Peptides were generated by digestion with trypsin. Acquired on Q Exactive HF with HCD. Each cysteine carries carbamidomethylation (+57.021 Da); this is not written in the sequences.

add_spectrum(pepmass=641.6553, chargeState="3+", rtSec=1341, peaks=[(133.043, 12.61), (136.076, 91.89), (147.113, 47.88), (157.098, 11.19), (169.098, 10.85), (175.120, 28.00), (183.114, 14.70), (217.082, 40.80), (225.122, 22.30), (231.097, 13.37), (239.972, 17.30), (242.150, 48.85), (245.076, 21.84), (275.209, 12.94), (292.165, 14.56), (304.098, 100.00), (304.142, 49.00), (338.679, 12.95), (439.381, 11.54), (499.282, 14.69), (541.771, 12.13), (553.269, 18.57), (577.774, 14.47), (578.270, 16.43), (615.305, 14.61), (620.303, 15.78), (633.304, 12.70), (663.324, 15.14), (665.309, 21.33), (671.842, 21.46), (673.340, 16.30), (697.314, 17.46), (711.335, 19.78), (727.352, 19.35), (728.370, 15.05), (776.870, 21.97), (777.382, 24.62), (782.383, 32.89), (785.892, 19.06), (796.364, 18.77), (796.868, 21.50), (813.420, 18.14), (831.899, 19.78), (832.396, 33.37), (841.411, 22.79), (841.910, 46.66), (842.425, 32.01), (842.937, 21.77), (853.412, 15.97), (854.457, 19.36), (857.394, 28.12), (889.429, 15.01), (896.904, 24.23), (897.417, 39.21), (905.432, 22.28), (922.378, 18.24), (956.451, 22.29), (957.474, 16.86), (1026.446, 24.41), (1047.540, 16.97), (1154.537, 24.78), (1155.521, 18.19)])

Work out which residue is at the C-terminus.
R = arginine.

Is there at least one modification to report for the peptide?
No, there is none to report.

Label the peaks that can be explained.
y1 +R: 175.120
y4 +NYT: 553.269
y6 +SA: 711.335
y7 +A: 782.383
y8 +D: 897.417
y9 +E: 1026.446
y10 +K: 1154.537
y10²⁺: 577.774
y13²⁺ +EGI: 727.352
y14²⁺ +V: 776.870
y15²⁺ +E: 841.411
y16²⁺ +Q: 905.432
b2 +LQ: 242.150
y5-NH3²⁺: 304.142
y15-H2O²⁺: 832.396
y16-NH3²⁺: 896.904
b2-NH3: 225.122
Imm-Y: 136.076
y10²⁺ M+1: 578.270

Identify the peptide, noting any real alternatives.
1. LQEVEGIKEDASANYTR | very strong

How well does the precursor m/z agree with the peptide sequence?
Calc. m/z 641.6533, error +3.1 ppm.

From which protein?
Nucleoprotein TPR (PMEA_00004144, A0AAU9WGH3, Pocillopora meandrina), residues 117 to 133.

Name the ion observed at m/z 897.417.
At m/z 897.417 the ion is y8, which denotes the last 8 residues (DASANYTR), charge 1+.